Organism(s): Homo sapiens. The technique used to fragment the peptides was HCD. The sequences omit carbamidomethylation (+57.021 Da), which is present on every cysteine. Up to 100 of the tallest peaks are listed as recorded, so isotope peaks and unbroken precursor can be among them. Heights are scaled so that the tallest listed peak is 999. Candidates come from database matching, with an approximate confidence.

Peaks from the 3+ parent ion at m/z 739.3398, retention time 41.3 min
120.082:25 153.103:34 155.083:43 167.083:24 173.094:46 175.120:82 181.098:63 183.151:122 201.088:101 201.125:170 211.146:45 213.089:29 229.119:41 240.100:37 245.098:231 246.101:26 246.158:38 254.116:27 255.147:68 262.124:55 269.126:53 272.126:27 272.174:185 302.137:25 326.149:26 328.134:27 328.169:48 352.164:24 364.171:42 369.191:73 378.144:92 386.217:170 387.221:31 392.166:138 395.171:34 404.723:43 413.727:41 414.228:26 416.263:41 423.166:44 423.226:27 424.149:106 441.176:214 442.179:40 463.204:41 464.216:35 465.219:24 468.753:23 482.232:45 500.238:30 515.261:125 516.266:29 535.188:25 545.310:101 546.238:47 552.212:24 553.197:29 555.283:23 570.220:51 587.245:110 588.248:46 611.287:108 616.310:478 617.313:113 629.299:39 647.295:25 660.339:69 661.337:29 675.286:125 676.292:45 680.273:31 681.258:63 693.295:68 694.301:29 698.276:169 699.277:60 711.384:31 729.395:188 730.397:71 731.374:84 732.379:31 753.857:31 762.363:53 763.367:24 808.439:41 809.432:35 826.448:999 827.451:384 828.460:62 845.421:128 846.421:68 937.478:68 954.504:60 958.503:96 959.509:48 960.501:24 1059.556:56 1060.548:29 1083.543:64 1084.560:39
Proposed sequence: AETPM(ox)FPGNGDEQPLTENPR
Probability correct: 99%
Elemental formula: C93H142N26O35S
Calculated mass: 2214.9852 Da
Error: +5.6 ppm
Matched intensity: 65%
Backbone bonds with an ion: 12 of 19
Protein match: Pro-opiomelanocortin (POMC, P01189)
Protein's organism: Homo sapiens
Neutral mass: 2214.998 Da
Stretches of unproven order: A1-E2, P4-F6, P7-D11
Peak identities:
| m/z | ion |
|---|---|
| 826.448 | y7 |
| 616.310 | y5 |
| 827.451 | y7 iso1 |
| 245.098 | internal PM(ox) |
| 441.176 | internal PGNGD |
| 729.395 | y6 |
| 272.174 | y2 |
| 386.217 | y3 |
| 392.166 | internal PM(ox)F |
| 515.261 | y4 |
| 675.286 | b6-H2O |
| 183.151 | internal PL-CO |
| 617.313 | y5 iso1 |
| 201.088 | b2 |
| 175.120 | y1 |
| 369.191 | y3-NH3 |
| 730.397 | y6 iso1 |
| 255.147 | y2-NH3 |
| 693.295 | b6 |
| 937.478 | y8-NH3 |
| 1083.543 | y9 |
| 828.460 | y7 iso2 |
| 954.504 | y8 |
| 269.126 | internal PGN |
| 762.363 | y14 2+ |
| 570.220 | internal PGNGDE |
| 546.238 | internal PM(ox)FPG |
| 173.094 | a2 |
| 676.292 | b6-H2O iso1 |
| 211.146 | internal PL |
| 404.723 | y7-H2O 2+ |
| 155.083 | internal PG |
| 413.727 | y7 2+ |
| 808.439 | y7-H2O |
| 442.179 | internal PGNGD iso1 |
| 629.299 | b6-CH4SO |
| 711.384 | y6-H2O |
| 387.221 | y3 iso1 |
| 516.266 | y4 iso1 |
| 694.301 | b6 iso1 |
| 414.228 | y7 2+ iso1 |
| 326.149 | internal PGNG |
| 246.101 | internal PM(ox) iso1 |
| 120.082 | immonium F |
| 302.137 | b3 |
| 555.283 | internal PLTEN |
| 468.753 | y8-H2O 2+ |